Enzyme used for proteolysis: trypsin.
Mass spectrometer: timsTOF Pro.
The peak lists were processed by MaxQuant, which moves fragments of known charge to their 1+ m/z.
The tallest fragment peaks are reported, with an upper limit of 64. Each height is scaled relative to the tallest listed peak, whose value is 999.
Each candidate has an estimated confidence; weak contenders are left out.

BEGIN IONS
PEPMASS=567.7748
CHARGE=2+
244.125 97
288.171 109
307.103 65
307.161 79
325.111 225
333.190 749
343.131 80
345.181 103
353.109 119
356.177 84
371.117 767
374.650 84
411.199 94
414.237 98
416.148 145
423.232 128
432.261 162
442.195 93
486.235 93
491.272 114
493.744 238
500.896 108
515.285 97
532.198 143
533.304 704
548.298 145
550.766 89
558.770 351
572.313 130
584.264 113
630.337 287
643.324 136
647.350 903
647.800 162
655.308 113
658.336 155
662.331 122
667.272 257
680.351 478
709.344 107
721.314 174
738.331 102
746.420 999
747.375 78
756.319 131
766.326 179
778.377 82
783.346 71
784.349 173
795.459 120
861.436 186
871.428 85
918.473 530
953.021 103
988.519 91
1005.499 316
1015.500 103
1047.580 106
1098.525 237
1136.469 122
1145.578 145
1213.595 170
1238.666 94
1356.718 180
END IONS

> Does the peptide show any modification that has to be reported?
No, none.

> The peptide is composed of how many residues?
Residue count: 10.

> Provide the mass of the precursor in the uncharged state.
1133.535 Da. Working: subtract the proton mass 1.00728 from the m/z, then multiply by 2.

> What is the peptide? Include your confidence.
ESGDVNTVWK
Match probability: 99%

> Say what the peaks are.
333.190  y2
371.117  b4-H2O
414.237  int. VNTV
432.261  y3
533.304  y4
558.770  parent-H2O++
647.350  y5
746.420  y6
784.349  b8-H2O
861.436  y7
918.473  y8
1005.499  y9

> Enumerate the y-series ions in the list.
y2, y3, y4, y5, y6, y7, y8 and y9.

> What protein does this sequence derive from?
Ras GTPase-activating-like protein IQGAP1 (IQGAP1, P46940), residues 468 to 477.

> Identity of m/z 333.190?
m/z 333.190 is labelled y2, which refers to the last 2 residues (WK), charge 1+.

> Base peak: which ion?
m/z 746.420 is y6: the last 6 residues (VNTVWK), charge 1+.